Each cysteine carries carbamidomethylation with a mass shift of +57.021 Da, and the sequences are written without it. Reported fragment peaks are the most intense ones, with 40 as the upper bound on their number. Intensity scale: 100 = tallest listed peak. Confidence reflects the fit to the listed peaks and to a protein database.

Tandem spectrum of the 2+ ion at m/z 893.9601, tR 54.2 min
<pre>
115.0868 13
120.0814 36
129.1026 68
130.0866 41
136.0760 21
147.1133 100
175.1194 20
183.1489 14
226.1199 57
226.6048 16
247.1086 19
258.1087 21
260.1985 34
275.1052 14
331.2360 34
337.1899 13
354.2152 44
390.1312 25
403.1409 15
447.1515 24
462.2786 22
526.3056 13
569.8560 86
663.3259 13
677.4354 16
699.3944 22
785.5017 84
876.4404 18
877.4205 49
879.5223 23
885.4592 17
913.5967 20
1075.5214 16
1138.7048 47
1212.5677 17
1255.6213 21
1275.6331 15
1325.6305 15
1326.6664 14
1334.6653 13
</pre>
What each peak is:
y1 +K	147.1133
y2 +I	260.1985
y3 +A	331.2360
y4 +M	462.2786
y7 +PLL	785.5017
y8 +K	913.5967
y10 +PQ	1138.7048
y10++	569.8560
y13++ +GSD	699.3944
b2 +[-17.0265]-QY	275.1052
b3 +D	390.1312
b4 +G	447.1515
b11	1212.5677
b12 +L	1325.6305
b12++	663.3259
y1-H2O	129.1026
y1-NH3	130.0866
a2	247.1086
precursor-NH3++	885.4592
internal PQ	226.1199
internal PQK	354.2152
internal PLLMA	526.3056
internal PQKPLL	677.4354
Imm-Y	136.0760
Candidates, best first: {"[-17.0265]-QYDGSDPQKPLLMAIK": 0.99}
Monoisotopic mass: 1785.8971 Da
Precursor error: +4.8 ppm
Intensity explained: 73%
Cleavages seen: 11 of 15
Residues the ladder does not order: Q1-Y2, S5-D6, P7-Q8, P10-L11

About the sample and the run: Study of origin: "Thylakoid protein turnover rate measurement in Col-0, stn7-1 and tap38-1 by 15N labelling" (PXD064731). The sample derives from Arabidopsis thaliana. Conditions of this sample: strain: Col-0; genotype: wild type; treatment: 15N metabolic labelling. The protease used was trypsin. How were the spectra acquired? On Orbitrap Exploris 240, using HCD.